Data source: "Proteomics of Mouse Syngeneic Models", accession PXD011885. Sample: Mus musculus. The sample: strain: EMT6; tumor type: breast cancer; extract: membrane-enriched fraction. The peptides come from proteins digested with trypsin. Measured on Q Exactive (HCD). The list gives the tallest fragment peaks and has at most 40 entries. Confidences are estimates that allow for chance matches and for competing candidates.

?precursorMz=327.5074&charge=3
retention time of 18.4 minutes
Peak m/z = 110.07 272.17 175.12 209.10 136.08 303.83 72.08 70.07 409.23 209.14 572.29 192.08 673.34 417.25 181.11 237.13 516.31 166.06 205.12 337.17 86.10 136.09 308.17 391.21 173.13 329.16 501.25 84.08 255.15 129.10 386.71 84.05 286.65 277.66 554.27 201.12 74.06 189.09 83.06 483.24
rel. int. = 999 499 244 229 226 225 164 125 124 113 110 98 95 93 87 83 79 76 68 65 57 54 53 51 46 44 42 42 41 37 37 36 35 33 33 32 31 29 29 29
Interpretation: AHVTYHPR
Reliability: 99%
Elemental formula: C44H65N15O11
Monoisotopic mass: 979.4988 Da
Precursor error: +1.6 ppm
Explained intensity: 82%
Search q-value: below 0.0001
Peak labels: 70.07 -> imm P, 72.08 -> imm V, 74.06 -> imm T, 110.07 -> imm H, 136.08 -> imm Y, 173.13 -> int VT-CO, 175.12 -> y1, 181.11 -> a2, 201.12 -> int VT, 205.12 -> y3 2+, 209.10 -> b2, 209.14 -> int HV-CO, 237.13 -> int HV, 255.15 -> y2-NH3, 272.17 -> y2, 286.65 -> y4 2+, 303.83 -> y7 3+, 308.17 -> b3, 337.17 -> y5 2+, 386.71 -> y6 2+, 391.21 -> b4-H2O, 409.23 -> y3, 501.25 -> int HVTY, 554.27 -> b5-H2O, 673.34 -> y5